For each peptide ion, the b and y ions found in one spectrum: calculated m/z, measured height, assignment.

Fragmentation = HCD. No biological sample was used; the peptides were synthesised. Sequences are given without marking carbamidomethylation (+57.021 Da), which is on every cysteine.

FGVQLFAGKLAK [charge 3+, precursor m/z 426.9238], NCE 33
147.113 33 y1
205.097 57 b2
218.150 20 y2
258.679 4 y5²⁺
294.197 11 y6²⁺
304.166 18 b3
331.234 24 y3
367.732 16 y7²⁺
424.274 12 y8²⁺
432.224 32 b4
459.329 5 y4
488.303 18 y9²⁺
516.350 54 y5
545.308 18 b5
566.348 23 y11²⁺
587.388 100 y6
734.456 94 y7
847.540 51 y8
975.599 14 y9

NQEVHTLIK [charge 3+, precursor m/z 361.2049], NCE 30
130.602 1 y2²⁺
147.113 97 y1
187.144 12 y3²⁺
237.668 6 y4²⁺
243.109 7 b2
260.197 57 y2
304.643 1 b5²⁺
306.197 100 y5²⁺
355.167 1 b6²⁺
355.732 61 y6²⁺
372.151 2 b3
373.281 20 y3
420.253 5 y7²⁺
474.329 47 y4
611.388 22 y5
709.326 1 b6
710.456 4 y6
839.499 1 y7

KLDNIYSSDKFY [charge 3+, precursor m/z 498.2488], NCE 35
182.081 75 y1
242.186 5 b2
329.150 9 y2
330.155 3 y5²⁺
357.213 13 b3
373.671 1 y6²⁺
417.721 1 b7²⁺
457.245 15 y3
471.256 45 b4
572.271 11 y4
584.340 100 b5
659.304 14 y5
746.336 34 y6
909.399 7 y7

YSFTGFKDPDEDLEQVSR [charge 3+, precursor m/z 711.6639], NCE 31
175.119 19 y1
251.103 63 b2
262.151 36 y2
361.219 33 y3
366.206 2 y6²⁺
398.171 5 b3
488.241 5 y8²⁺
489.278 74 y4
499.219 10 b4
522.245 6 b9²⁺
556.240 2 b5
579.759 5 b10²⁺
594.281 14 y10²⁺
618.321 100 y5
651.794 5 y11²⁺
701.794 11 b12²⁺
703.309 7 b6
715.842 25 y12²⁺
731.405 41 y6
789.376 14 y13²⁺
817.886 45 y14²⁺
846.432 32 y7
868.410 56 y15²⁺
941.945 56 y16²⁺
946.430 24 b8
975.474 24 y8
985.461 40 y17²⁺
1090.501 8 y9
1158.510 5 b10
1187.554 72 y10
1302.581 36 y11
1402.580 17 b12
1430.676 6 y12

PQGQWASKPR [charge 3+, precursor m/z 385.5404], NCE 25
175.119 6 y1
226.119 20 b2
244.153 9 y4²⁺
272.172 34 y2
279.672 8 y5²⁺
283.140 4 b3
372.711 12 y6²⁺
400.267 13 y3
411.199 26 b4
436.741 4 y7²⁺
465.251 73 y8²⁺
487.299 100 y4
529.281 60 y9²⁺
558.336 39 y5
597.278 19 b5
668.315 4 b6
744.415 18 y6
755.347 1 b7
872.474 3 y7
929.495 2 y8

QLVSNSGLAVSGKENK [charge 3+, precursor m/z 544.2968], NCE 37
131.081 8 y2²⁺
147.113 40 y1
242.150 17 b2
261.156 24 y2
331.677 12 y6²⁺
341.218 12 b3
381.211 9 y7²⁺
390.198 11 y3
416.730 14 y8²⁺
501.783 7 y10²⁺
518.293 7 y4
545.299 23 y11²⁺
575.315 32 y5
602.320 8 y12²⁺
645.836 20 y13²⁺
662.347 100 y6
686.347 10 b7
761.415 54 y7
832.452 67 y8
945.536 11 y9
1002.558 20 y10
1089.590 9 y11

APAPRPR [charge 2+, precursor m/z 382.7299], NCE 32
169.097 41 b2
175.119 35 y1
263.166 24 y4²⁺
272.172 14 y2
298.685 7 y5²⁺
347.211 100 y6²⁺
525.326 23 y4
596.363 13 y5
693.415 5 y6

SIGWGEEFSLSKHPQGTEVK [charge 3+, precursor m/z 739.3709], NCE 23
147.113 3 y1
201.123 23 b2
246.181 15 y2
258.145 7 b3
379.706 2 y7²⁺
444.224 6 b4
501.246 2 b5
655.857 2 y12²⁺
729.391 10 y13²⁺
758.404 8 y7
793.912 8 y14²⁺
858.434 9 y15²⁺
886.944 54 y16²⁺
979.984 9 y17²⁺
985.966 23 b18²⁺
1008.495 100 y18²⁺
1035.500 5 b19²⁺

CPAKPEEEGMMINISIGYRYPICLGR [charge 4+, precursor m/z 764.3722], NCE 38
175.119 41 y1
258.091 11 b2
329.128 21 b3
457.223 7 b4
499.716 11 b9²⁺
565.236 8 b10²⁺
627.824 23 y10²⁺
684.366 16 y11²⁺
715.392 23 y6
727.882 78 y12²⁺
784.424 31 y13²⁺
812.361 7 b7
841.446 100 y14²⁺
878.455 18 y7
897.988 48 y15²⁺
963.508 28 y16²⁺
998.425 18 b9
1057.539 14 y18²⁺
1129.465 17 b10
1260.506 8 b11

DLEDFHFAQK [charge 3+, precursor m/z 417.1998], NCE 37
138.089 25 y2²⁺
147.113 100 y1
229.118 21 b2
275.171 24 y2
315.672 41 y5²⁺
346.208 46 y3
358.161 4 b3
389.206 13 y6²⁺
446.719 7 y7²⁺
493.277 67 y4
630.336 14 y5
777.404 9 y6

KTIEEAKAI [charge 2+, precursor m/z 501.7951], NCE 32
132.102 64 y1
203.139 100 y2
230.150 35 b2
331.234 69 y3
343.234 14 b3
387.224 30 y7²⁺
402.271 43 y4
436.248 45 b8²⁺
472.277 13 b4
531.314 33 y5
601.319 25 b5
660.356 74 y6
672.356 94 b6
773.440 84 y7
800.451 62 b7
871.488 15 b8
874.488 79 y8